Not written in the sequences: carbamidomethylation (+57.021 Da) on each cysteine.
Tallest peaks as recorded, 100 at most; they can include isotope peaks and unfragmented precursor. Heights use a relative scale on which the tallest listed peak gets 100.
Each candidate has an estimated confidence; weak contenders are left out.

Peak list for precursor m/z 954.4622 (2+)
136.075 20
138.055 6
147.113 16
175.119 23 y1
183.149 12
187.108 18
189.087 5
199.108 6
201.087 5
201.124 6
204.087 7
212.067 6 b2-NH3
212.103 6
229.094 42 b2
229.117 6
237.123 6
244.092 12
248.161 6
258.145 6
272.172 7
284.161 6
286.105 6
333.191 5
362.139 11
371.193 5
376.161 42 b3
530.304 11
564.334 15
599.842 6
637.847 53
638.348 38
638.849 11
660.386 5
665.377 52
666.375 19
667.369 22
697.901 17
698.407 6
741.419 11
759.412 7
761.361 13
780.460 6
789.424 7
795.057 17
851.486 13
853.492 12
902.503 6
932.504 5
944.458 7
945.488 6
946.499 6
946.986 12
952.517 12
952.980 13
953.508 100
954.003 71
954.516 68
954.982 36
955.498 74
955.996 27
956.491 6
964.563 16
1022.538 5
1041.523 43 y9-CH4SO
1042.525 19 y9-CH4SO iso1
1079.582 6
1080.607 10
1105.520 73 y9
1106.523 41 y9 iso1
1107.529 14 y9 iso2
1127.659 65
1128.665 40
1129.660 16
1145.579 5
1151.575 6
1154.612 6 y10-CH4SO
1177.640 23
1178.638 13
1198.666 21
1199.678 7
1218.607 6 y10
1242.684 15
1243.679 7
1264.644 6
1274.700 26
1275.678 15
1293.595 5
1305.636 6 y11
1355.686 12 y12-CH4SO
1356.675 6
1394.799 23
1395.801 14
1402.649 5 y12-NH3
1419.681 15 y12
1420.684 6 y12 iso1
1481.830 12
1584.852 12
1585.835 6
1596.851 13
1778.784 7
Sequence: NNFLNSLPEEM[Oxidation]ESLVR 99%
Chemical formula: C81H130N22O29S | Theoretical neutral mass: 1906.9095 Da | Precursor mass error: +0.2 ppm | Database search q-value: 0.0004 | Source protein: Leucine-rich repeat-containing protein 40 (LRRC40, Q9H9A6) | Species: Homo sapiens | Measured neutral mass: 1906.910 Da | Stretches of unproven order: P8-V15
Probable second peptide in the scan: TSLSFQDPKLELQFPR [z=2] - b2 189.087, y2 272.172, y5 660.386, y6 789.424, y9 1127.659, y10 1242.684

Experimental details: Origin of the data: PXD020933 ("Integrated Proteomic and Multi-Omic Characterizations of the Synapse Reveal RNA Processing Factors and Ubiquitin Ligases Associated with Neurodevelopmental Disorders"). Organisms in this study: Homo sapiens and Mus musculus. Recorded for this sample: strain: hiPSC-derived induced neurons; material: induced neurons; time: 3 weeks; extract: postsynaptic density fraction. Digestion was done with trypsin. The instrument in this experiment was Q Exactive; ions were fragmented by HCD.